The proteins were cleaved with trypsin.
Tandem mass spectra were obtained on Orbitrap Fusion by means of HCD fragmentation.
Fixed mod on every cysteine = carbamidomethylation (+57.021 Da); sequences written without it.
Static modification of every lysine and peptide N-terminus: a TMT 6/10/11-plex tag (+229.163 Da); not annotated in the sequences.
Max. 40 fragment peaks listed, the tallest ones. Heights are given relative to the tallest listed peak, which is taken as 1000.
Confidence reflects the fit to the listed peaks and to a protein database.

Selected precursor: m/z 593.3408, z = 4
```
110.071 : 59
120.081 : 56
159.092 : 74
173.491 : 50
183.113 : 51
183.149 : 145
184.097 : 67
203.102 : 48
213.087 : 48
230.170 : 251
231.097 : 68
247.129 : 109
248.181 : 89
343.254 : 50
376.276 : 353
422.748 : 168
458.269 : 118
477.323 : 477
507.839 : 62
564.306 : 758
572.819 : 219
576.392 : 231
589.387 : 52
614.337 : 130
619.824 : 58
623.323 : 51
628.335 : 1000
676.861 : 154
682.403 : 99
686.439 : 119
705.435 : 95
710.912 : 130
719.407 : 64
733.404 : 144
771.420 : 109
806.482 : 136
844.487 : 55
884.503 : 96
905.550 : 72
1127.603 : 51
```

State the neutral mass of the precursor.
2369.334 Da; that is (m/z − 1.00728) times 4.

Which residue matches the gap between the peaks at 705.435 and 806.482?
The observed gap, 101.047, agrees with the residue mass of threonine (T), 101.048.

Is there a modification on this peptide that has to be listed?
No, nothing to report.

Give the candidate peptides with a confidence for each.
FRVPDAPDQPIVTEVTK 99%

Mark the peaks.
b9(2+) 628.335; b8(2+) 564.306; y2 477.323; y1 376.276; intact tag 230.170; y3 576.392; b5(2+) 422.748; b10(2+) 676.861; b11(2+) 733.404; y5 806.482; b6(2+) 458.269; y4 705.435; y6 905.550; int. TE 231.097; y11-H2O(2+) 719.407; b9-NH3(2+) 619.824; imm F 120.081; b5 844.487; b8 1127.603; int. PD 213.087; int. TE-CO 203.102